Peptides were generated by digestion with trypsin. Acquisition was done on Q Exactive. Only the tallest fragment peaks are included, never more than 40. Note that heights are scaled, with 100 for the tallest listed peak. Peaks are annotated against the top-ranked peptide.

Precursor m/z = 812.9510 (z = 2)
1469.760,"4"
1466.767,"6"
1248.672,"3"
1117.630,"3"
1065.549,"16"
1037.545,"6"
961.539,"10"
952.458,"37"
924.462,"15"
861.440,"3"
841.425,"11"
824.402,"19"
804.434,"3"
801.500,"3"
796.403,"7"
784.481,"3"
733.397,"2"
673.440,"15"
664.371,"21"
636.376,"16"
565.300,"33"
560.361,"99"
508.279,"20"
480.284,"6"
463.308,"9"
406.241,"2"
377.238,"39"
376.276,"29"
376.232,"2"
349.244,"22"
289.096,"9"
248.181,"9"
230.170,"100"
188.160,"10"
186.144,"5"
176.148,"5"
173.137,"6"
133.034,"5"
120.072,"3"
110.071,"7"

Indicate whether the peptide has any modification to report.
Yes, namely a TMT 6/10/11-plex tag on the N-terminus, carbamidomethylation on C5 and a TMT 6/10/11-plex tag on K10.

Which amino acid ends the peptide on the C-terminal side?
Lysine (K).

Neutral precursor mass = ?
1623.887 Da, which is the difference m/z − 1.00728 multiplied by 2.

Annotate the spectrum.
230.170 -> whole tag, 560.361 -> y3, 377.238 -> b1, 952.458 -> b6, 565.300 -> b3, 376.276 -> y1, 349.244 -> a1, 664.371 -> b4, 508.279 -> b2, 824.402 -> b5, 1065.549 -> b7, 636.376 -> a4, 924.462 -> a6, 673.440 -> y4, 961.539 -> y6, 289.096 -> internal-C(+57.02)Q, 463.308 -> y2, 796.403 -> a5, 480.284 -> a2, 1037.545 -> a7, 801.500 -> y5, 784.481 -> y5-17, 1248.672 -> y9, 1117.630 -> y8, 804.434 -> prec-17^2

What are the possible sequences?
1) (+229.16)-FMGVC(+57.02)QLPSK(+229.16) (0.99)